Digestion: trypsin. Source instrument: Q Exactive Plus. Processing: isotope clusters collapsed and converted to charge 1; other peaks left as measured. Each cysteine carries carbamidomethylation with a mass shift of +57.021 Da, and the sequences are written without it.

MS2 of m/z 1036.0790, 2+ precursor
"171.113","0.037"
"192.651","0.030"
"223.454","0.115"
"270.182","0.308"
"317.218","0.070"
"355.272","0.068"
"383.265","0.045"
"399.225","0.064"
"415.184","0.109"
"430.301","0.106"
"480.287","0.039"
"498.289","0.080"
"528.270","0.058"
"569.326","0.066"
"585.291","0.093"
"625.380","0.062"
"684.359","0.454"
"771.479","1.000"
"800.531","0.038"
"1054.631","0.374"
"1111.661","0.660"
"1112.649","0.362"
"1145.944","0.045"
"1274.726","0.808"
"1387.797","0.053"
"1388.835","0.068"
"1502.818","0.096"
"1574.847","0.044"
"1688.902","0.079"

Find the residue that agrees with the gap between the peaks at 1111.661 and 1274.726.
Observed difference: 163.065. Matching residue: tyrosine (Y). Residue mass: 163.063.

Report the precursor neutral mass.
The m/z less the proton mass (1.00728), all multiplied by 2, is 2070.143 Da.

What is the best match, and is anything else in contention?
VGLLDADIYGPSVPLMLGLK, 0.99

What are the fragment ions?
* 771.48 = y(7)
* 1274.73 = y(12)
* 1111.66 = y(11)
* 684.36 = b(7)
* 1054.63 = y(10)
* 270.18 = b(3)
* 415.18 = internal-LDAD
* 430.30 = y(4)
* 1502.82 = y(14)
* 498.29 = b(5)
* 1688.90 = y(16)
* 317.22 = y(3)
* 355.27 = a(4)
* 569.33 = b(6)
* 399.23 = internal-GLLD
* 1387.80 = y(13)
* 383.27 = b(4)
* 480.29 = b(5)-H2O
* 171.11 = internal-GL